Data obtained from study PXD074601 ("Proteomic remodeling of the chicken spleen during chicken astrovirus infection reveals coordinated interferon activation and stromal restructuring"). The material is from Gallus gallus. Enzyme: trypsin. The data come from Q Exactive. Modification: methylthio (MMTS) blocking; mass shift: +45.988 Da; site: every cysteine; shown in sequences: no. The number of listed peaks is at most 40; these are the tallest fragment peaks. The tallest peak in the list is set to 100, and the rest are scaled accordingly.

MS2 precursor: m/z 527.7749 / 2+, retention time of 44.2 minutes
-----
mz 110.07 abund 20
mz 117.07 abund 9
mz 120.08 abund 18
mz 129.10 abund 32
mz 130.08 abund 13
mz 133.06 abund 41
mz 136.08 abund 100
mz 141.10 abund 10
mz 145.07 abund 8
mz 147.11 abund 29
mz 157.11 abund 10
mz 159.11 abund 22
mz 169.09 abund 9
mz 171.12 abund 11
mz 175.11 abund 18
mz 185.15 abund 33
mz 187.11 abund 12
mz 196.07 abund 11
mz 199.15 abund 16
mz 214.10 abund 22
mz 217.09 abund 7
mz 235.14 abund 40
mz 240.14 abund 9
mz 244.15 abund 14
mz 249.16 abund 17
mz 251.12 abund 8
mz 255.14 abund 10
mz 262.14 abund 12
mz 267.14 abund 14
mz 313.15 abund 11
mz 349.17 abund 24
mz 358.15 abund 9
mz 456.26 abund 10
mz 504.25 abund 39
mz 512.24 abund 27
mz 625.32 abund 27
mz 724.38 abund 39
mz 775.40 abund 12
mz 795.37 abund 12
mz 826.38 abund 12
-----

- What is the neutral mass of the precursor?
  1053.535 Da, from (m/z − 1.00728) × 2.

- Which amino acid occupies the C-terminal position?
  Lysine, symbol K.

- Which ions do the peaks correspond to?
  - y1 +K, 147.11
- y2 +D, 262.14
- y3 +S, 349.17
- y4 +Y, 512.24
- y5 +L, 625.32
- y6 +V, 724.38
- b4-H2O, 313.15
- b8-H2O, 775.40
- imm. Y, 136.08

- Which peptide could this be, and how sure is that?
  GSSVVLYSDK (prob. 99%)

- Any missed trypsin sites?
  None were missed.